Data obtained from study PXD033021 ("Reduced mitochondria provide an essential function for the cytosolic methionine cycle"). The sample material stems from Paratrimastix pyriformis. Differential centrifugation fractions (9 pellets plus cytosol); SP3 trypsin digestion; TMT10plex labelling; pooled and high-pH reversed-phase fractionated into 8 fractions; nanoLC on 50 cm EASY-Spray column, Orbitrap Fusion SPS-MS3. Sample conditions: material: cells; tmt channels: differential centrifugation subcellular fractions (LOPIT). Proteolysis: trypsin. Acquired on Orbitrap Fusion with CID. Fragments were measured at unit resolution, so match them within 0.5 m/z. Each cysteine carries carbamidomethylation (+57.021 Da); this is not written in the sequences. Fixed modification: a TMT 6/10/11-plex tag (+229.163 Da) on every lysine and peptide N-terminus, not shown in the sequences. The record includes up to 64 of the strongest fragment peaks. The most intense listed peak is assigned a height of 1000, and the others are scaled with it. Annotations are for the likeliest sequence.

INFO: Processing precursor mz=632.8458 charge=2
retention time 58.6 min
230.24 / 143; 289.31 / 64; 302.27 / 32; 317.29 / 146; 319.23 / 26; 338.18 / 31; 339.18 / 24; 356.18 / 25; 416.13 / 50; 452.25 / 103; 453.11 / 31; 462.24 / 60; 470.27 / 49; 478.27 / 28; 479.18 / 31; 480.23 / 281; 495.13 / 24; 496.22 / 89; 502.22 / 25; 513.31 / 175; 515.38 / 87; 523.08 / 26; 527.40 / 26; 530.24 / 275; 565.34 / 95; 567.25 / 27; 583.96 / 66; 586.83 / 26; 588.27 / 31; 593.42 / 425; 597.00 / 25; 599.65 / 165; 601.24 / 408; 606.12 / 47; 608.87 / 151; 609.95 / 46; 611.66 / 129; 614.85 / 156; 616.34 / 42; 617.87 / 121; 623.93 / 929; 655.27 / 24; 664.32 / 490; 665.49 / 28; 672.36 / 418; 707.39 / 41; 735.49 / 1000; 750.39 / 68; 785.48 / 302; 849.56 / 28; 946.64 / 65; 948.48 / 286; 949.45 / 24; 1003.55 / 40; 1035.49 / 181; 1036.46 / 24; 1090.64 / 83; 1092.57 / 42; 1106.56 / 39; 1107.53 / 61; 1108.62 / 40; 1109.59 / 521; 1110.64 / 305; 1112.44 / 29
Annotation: 319.23 = y3 | 530.24 = y5 | 601.24 = y6 | 672.36 = y7 | 785.48 = y8 | 948.48 = y9 | 317.29 = b1 | 480.23 = b2 | 593.42 = b3 | 664.32 = b4 | 735.49 = b5 | 946.64 = b7 | 1003.55 = b8 | 1090.64 = b9 | 302.27 = y3-NH3 | 416.13 = y4-NH3 | 513.31 = y5-NH3 | 655.27 = y7-NH3 | 462.24 = b2-H2O | 289.31 = a1 | 452.25 = a2 | 565.34 = a3 | 707.39 = a5 | 623.93 = precursor-H2O²⁺ | 665.49 = b4 isotope | 949.45 = y9 isotope
Possible identities:
1. SYLAAPNGSR [0.99]
Modified residues: only the fixed ones
Elemental formula: C52[13C]4H90N15[15N]O17
Monoisotopic mass: 1263.6774 Da
Intensity explained: 66%
Backbone bonds with an ion: 8 of 9
From protein: Beta-alanine synthase (PAPYR_7641, A0ABQ8UCJ0)
Protein positions: 320-329
Taxon: Paratrimastix pyriformis
Termini: one end was not made by the enzyme